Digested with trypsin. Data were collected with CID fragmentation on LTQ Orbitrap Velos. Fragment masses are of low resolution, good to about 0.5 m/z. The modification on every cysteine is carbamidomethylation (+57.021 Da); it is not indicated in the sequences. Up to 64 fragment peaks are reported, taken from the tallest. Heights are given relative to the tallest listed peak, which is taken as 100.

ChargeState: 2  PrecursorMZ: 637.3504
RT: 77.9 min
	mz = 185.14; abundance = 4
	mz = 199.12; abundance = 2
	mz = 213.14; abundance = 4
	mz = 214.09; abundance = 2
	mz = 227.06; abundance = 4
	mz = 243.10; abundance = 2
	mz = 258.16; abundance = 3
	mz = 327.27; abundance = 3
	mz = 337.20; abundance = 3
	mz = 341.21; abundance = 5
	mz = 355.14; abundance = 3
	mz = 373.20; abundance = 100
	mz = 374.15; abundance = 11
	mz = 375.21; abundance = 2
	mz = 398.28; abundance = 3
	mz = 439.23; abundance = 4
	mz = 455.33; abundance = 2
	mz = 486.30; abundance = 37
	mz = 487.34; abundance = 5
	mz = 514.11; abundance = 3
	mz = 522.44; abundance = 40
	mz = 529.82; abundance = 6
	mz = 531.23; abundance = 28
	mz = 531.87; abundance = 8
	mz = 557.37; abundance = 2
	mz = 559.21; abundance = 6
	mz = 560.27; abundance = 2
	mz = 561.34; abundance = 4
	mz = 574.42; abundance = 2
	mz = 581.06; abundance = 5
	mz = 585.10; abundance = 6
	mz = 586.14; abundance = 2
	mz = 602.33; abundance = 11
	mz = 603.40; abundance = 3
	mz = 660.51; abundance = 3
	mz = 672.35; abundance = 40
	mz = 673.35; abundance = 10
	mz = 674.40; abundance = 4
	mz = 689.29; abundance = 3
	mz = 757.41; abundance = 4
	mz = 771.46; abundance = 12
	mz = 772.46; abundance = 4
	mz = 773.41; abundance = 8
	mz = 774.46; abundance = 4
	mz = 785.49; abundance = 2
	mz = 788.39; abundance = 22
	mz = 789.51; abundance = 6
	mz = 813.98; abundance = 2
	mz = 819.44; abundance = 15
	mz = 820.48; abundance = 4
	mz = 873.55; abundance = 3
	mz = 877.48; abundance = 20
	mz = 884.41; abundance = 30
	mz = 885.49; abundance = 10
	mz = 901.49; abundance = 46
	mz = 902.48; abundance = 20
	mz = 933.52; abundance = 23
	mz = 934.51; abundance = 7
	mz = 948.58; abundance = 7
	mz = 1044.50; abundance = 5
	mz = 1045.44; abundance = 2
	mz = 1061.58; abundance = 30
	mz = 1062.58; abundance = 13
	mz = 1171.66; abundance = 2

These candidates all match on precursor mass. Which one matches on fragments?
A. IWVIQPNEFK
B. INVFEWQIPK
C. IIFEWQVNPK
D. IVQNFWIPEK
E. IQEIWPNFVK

Selected: D, IVQNFWIPEK. b and y ions matched in the spectrum: 2 for A, 4 for B, 6 for C, 14 for D and 1 for E.

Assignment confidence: firm
Assignments: 373.20 (y3), 486.30 (y4), 672.35 (y5), 819.44 (y6), 933.52 (y7), 1061.58 (y8), 531.23 (y8++), 213.14 (b2), 341.21 (b3), 455.33 (b4), 602.33 (b5), 788.39 (b6), 901.49 (b7), 258.16 (y2-H2O), 355.14 (y3-H2O), 1044.50 (y8-NH3), 522.44 (y8-H2O++), 771.46 (b6-NH3), 884.41 (b7-NH3), 185.14 (a2), 374.15 (y3 M+1), 487.34 (y4 M+1), 603.40 (b5 M+1), 673.35 (y5 M+1), 772.46 (b6-NH3 M+1), 789.51 (b6 M+1), 820.48 (y6 M+1), 885.49 (b7-NH3 M+1), 902.48 (b7 M+1), 934.51 (y7 M+1), 1045.44 (y8-NH3 M+1), 1062.58 (y8 M+1)